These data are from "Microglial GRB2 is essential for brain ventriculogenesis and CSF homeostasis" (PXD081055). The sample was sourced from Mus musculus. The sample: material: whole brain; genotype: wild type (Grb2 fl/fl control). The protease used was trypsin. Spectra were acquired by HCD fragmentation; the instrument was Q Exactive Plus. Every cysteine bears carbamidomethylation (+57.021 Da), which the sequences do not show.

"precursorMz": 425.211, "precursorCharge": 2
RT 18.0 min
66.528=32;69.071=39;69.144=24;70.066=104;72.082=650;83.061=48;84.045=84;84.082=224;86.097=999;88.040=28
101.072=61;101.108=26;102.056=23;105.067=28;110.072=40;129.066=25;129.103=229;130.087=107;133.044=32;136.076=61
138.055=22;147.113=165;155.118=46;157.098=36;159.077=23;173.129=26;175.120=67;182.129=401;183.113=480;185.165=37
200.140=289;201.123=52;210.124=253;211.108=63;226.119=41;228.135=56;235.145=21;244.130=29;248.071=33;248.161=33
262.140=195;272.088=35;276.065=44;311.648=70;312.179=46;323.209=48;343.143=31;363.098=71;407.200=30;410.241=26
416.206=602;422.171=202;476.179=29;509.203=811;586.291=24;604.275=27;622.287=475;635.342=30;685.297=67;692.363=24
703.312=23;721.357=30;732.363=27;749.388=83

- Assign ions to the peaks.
  147.113 y1 +K
262.140 y2 +D
422.171 y3 +C
509.203 y4 +S
622.287 y5 +I
311.648 y5^2+
721.357 y6 +V
228.135 b2 +QV
703.312 b6
129.103 y1-H2O
130.087 y1-NH3
244.130 y2-H2O
604.275 y5-H2O
210.124 b2-H2O
211.108 b2-NH3
323.209 b3-H2O
410.241 b4-H2O
685.297 b6-H2O
101.072 a1
200.140 a2
416.206 precursor-H2O^2+
173.129 internal-IS-CO
183.113 internal-IS-H2O
201.123 internal-IS
248.071 internal-SC
276.065 internal-CD
363.098 internal-SCD
476.179 internal-ISCD
72.082 imm V
84.045 imm Q-NH3
84.082 imm K-NH3
86.097 imm L/I
88.040 imm D
101.108 imm K
133.044 imm C(cam)

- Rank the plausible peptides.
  {"QVISCDK": 0.99}

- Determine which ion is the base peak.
  The identity of the m/z 86.097 peak is imm L/I: the immonium ion of leucine or isoleucine.

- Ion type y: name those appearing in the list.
  y1, y2, y3, y4, y5 and y6.